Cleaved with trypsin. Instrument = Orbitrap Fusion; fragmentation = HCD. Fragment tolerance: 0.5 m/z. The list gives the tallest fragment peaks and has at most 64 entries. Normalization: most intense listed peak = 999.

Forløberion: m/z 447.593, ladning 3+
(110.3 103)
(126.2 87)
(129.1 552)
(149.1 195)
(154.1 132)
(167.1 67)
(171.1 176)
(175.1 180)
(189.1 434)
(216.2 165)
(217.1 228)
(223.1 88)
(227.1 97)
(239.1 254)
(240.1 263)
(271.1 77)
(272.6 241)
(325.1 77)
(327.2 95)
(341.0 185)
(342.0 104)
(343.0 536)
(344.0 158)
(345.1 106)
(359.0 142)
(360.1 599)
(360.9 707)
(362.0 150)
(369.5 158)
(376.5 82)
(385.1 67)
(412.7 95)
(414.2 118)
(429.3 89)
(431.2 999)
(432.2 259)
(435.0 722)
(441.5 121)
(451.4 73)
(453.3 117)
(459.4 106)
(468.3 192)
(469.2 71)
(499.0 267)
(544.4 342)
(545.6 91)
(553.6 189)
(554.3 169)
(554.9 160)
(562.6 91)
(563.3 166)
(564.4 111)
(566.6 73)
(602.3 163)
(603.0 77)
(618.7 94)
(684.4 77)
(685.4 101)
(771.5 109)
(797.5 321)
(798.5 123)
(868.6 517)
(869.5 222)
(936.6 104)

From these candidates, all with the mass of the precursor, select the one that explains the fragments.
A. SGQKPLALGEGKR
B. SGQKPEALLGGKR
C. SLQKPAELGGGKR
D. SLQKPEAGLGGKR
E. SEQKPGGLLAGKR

Option E.

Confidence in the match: near certain
Peak assignments: 175.1 y1 | 360.1 y3 | 431.2 y4 | 216.2 y4(2+) | 544.4 y5 | 771.5 y8 | 868.6 y9 | 435.0 y9(2+) | 499.0 y10(2+) | 217.1 b2 | 684.4 b7 | 343.0 b7(2+) | 797.5 b8 | 327.2 b3-H2O | 189.1 a2 | 432.2 y4 M+1 | 545.6 y5 M+1 | 798.5 b8 M+1 | 869.5 y9 M+1